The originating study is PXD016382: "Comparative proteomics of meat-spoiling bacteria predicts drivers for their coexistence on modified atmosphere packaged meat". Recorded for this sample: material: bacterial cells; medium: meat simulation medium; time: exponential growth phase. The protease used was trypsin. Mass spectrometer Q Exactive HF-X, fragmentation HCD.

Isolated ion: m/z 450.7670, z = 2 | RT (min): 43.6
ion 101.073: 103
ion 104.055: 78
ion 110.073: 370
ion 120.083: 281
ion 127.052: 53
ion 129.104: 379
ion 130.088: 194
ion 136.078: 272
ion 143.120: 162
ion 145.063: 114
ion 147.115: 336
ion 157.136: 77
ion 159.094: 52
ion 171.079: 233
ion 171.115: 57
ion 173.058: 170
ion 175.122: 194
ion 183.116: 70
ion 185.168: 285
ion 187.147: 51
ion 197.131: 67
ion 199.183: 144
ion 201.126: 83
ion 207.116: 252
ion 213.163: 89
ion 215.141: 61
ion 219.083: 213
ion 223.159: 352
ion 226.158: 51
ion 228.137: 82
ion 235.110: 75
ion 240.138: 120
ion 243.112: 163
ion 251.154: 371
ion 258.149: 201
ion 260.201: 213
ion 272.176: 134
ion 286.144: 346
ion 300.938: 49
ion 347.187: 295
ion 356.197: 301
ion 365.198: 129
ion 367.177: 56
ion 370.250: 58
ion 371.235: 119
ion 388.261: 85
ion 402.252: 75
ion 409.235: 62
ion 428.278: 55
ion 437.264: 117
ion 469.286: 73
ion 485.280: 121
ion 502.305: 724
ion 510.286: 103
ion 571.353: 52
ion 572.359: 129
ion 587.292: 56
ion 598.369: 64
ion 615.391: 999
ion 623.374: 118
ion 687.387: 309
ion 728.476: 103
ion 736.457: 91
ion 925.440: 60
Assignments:
147.115 y1 +K
260.201 y2 +L
388.261 y3 +Q
502.305 y4 +N
615.391 y5 +I
728.476 y6 +L
173.058 b2 +DG
286.144 b3 +L
129.104 y1-H2O
130.088 y1-NH3
370.250 y3-H2O
371.235 y3-NH3
485.280 y4-NH3
598.369 y5-NH3
145.063 a2
258.149 a3
356.197 internal INQ
469.286 internal LINQ
101.073 imm Q
Candidate sequences:
- DGLINQLK (prob. 99%)
Theoretical neutral mass: 899.5076 Da | Mass error: +13.1 ppm | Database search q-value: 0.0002 | Neutral mass: 899.519 Da